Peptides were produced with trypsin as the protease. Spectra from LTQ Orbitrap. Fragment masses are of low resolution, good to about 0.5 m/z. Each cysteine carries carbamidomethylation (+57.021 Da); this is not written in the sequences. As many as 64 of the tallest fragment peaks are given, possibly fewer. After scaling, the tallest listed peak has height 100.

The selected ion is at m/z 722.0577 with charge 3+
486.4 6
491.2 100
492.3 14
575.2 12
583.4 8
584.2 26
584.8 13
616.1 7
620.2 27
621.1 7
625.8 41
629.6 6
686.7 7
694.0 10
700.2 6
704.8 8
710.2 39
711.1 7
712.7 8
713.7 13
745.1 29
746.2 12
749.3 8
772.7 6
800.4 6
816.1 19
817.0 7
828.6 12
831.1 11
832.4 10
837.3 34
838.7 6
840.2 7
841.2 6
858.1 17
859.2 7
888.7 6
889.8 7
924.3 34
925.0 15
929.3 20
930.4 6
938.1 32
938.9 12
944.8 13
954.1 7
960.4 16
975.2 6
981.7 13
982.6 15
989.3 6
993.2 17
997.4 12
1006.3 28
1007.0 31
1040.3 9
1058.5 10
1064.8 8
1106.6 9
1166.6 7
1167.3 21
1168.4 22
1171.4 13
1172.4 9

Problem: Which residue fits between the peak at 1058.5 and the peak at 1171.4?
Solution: Observed difference: 112.9. Matching residue: leucine or isoleucine (L/I). Residue mass: 113.1.

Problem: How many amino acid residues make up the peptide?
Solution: A total of 20 residues.

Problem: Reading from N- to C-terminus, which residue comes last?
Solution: Lysine, K.

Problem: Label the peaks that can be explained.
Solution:
491.2 → y4
620.2 → y5
749.3 → y6
993.2 → y8
1106.6 → y9
710.2 → y12++
831.1 → y15++
960.4 → y18++
575.2 → b6
745.1 → b8
858.1 → b9
1058.5 → b11
1171.4 → b12
772.7 → b15++
837.3 → b16++
1006.3 → b19++
975.2 → y8-H2O
840.2 → b9-H2O
1040.3 → b11-H2O
997.4 → b19-H2O++
492.3 → y4 13C
621.1 → y5 13C
746.2 → b8 13C
859.2 → b9 13C
1172.4 → b12 13C

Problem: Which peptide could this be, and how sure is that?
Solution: MITSAAGIISLLDEEEPQLK[Label:13C(6)] (confidence 99%)